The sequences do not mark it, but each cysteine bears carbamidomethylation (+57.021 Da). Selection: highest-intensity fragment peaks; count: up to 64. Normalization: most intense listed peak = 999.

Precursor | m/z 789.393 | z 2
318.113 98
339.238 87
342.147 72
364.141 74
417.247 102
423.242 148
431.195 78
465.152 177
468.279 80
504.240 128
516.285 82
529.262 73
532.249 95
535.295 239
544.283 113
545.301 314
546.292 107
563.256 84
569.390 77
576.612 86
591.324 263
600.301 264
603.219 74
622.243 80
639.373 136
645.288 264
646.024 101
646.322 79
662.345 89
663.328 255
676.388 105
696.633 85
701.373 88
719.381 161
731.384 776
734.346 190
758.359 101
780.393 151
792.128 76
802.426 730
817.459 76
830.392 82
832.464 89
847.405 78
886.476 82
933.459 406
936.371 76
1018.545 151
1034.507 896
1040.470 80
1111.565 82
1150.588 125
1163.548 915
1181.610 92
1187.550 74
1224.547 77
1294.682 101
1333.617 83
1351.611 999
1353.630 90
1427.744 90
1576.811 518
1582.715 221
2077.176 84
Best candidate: LLGMETMAWQEIR (0.99)
Monoisotopic mass: 1576.7742 Da; Bonds covered: 8 of 12; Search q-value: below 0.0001; From protein: Complement C2 (C2, P06681); Residues: 356-368; Measured neutral mass: 1576.771 Da; Residues the ladder does not order: G3-M4, E11-R13
Interpreted peaks:
1351.611  y11
1163.548  y9
1034.507  y8
731.384  y5
802.426  y6
933.459  y7
545.301  y4
780.393  p-H2O 2+
544.283  b5
417.247  y3
758.359  b7-H2O
318.113  internal-GME
1333.617  y11-H2O
516.285  a5
431.195  internal-LGME
847.405  b8

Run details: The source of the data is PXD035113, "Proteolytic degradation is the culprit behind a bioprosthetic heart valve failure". This one is from Homo sapiens. The digesting enzyme was trypsin. Instrument of acquisition: maXis.